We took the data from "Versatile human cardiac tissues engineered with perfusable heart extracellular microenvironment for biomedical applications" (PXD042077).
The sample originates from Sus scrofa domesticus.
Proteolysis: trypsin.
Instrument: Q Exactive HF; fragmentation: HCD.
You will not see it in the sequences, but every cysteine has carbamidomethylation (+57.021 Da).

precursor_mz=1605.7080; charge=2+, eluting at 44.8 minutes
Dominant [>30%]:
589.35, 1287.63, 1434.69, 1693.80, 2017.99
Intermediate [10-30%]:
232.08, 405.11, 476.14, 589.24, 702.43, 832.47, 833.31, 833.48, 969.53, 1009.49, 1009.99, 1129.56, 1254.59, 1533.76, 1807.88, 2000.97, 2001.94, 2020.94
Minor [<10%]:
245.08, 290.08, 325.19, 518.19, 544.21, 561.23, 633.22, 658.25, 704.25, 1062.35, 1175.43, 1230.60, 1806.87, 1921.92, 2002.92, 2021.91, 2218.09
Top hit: ACEDIDECSLPNICVFGTCH(+15.99)NLPGLFR (long shot, 35%) / ACEDIDECSLPNICVFGTCHNLP(+15.99)GLFR (long shot, 10%)
Measured neutral mass: 3209.401 Da
Peak assignments, assuming the first: [(232.08, "b2"), (245.08, "int. ED"), (290.08, "int. CE"), (325.19, "int. LPN"), (405.11, "int. CED"), (476.14, "b4"), (518.19, "int. CEDI"), (589.35, "y5"), (702.43, "y6"), (704.25, "b6"), (969.53, "y8"), (1009.49, "y17++"), (1009.99, "y17++ iso1"), (1062.35, "b9-H2O"), (1129.56, "y9"), (1175.43, "b10-H2O"), (1230.60, "y10"), (1287.63, "y11"), (1434.69, "y12"), (1533.76, "y13"), (1693.80, "y14"), (1806.87, "y15"), (1807.88, "y15 iso1"), (2017.99, "y17"), (2218.09, "y19")]